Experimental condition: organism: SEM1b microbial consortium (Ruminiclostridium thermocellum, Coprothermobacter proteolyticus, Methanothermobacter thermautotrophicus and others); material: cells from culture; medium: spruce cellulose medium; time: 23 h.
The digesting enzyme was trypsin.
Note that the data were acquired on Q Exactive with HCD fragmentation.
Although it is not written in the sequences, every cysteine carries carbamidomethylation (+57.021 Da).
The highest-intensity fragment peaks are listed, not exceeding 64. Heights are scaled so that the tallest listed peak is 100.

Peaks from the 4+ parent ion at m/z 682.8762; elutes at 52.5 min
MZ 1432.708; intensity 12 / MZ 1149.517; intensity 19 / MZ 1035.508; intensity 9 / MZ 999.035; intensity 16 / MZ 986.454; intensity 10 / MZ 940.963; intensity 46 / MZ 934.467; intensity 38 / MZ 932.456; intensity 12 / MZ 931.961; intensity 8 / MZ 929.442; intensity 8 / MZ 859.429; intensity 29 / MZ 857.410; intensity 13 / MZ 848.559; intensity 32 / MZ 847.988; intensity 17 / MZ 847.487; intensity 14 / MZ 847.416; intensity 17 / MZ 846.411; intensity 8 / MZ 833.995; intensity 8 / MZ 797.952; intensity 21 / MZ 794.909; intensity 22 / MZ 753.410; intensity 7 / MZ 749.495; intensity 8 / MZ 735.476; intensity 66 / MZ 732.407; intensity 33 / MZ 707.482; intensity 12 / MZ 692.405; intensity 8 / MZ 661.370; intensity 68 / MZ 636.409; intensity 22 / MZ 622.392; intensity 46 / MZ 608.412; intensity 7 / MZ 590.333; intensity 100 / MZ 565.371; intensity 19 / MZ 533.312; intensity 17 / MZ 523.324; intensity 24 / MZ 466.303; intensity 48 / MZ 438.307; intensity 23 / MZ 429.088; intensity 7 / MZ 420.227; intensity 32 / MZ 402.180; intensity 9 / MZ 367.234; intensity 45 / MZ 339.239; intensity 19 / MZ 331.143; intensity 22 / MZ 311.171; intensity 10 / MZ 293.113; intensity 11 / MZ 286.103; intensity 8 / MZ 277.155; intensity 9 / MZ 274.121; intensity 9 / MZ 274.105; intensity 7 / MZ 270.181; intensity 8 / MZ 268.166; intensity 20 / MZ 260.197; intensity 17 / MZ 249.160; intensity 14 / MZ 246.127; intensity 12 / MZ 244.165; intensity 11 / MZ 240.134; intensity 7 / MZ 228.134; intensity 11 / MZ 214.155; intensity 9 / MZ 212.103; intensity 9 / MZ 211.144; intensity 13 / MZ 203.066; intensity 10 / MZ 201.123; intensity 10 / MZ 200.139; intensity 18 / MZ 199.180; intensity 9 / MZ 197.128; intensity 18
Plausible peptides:
- VPLGVVGIIYESRPNVTSDAAGLCIK | 98%
Modifications: only the fixed ones
Elemental formula: C121H202N32O37S
Calculated monoisotopic mass: 2727.4629 Da
Precursor mass error: +4.7 ppm
Intensity explained: 82%
Bond coverage: 19 of 25
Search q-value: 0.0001
Protein: Gamma-glutamyl phosphate reductase (proA, F4LRA8)
Peak labels: 197.13 b2 | 201.12 internal VT | 203.07 internal SD | 211.14 internal PL | 212.10 internal PN | 246.13 internal LC-CO | 249.16 internal IY-CO | 260.20 y2 | 268.17 internal PLG | 270.18 internal LGV | 274.11 internal SDA | 274.12 internal LC | 277.16 internal IY | 293.11 internal YE | 311.17 internal PNV | 331.14 internal GLC | 339.24 a4 | 367.23 b4 | 402.18 internal AGLC | 420.23 y3 | 438.31 a5 | 466.30 b5 | 523.32 internal PLGVVG | 533.31 y4 | 565.37 b6 | 590.33 y5 | 622.39 b7 | 661.37 y6 | 692.41 b13²⁺ | 707.48 a8 | 732.41 y7 | 735.48 b8 | 794.91 y15²⁺ | 797.95 b15²⁺ | 847.49 b16²⁺ | 847.99 b16²⁺ M+1 | 848.56 b9 | 859.43 y16²⁺ | 931.96 y17-H2O²⁺ | 932.46 y17-NH3²⁺ | 934.47 y9 | 940.96 y17²⁺ | 999.04 b19²⁺ | 1035.51 y10